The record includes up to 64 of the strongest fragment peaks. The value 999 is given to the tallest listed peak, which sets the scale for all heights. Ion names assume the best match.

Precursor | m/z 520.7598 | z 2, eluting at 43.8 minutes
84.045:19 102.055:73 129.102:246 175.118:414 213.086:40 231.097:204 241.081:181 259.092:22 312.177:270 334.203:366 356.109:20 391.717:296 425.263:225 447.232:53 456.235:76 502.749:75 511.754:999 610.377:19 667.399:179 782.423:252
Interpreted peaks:
| m/z | ion |
|---|---|
| 84.045 | imm E-H2O |
| 102.055 | a1 |
| 175.118 | y1 |
| 231.097 | a2 |
| 241.081 | b2-H2O |
| 259.092 | b2 |
| 312.177 | y2 |
| 334.203 | y6 2+ |
| 356.109 | b3-H2O |
| 391.717 | y7 2+ |
| 425.263 | y3 |
| 447.232 | y8-H2O 2+ |
| 456.235 | y8 2+ |
| 511.754 | parent-H2O 2+ |
| 610.377 | y5 |
| 667.399 | y6 |
| 782.423 | y7 |
Top hit: EEDGGKIHR - firm
Molecular formula: C42H69N15O16; Theoretical neutral mass: 1039.5047 Da; Cleavages seen: 7 of 8; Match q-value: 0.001; Taxon: Pseudomonas putida; Precursor neutral mass: 1039.505 Da; Order not fixed by the main ion series: G5-K6

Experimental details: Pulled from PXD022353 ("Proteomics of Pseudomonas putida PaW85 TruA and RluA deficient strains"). The sample was obtained from Pseudomonas putida KT2440. The sample: strain: PaW85 (KT2440 isogenic); material: whole cells; genotype: truA deletion; medium: M9 glucose + casamino acids; time: mid-log phase. Proteins were digested with trypsin. Spectra from LTQ Orbitrap XL.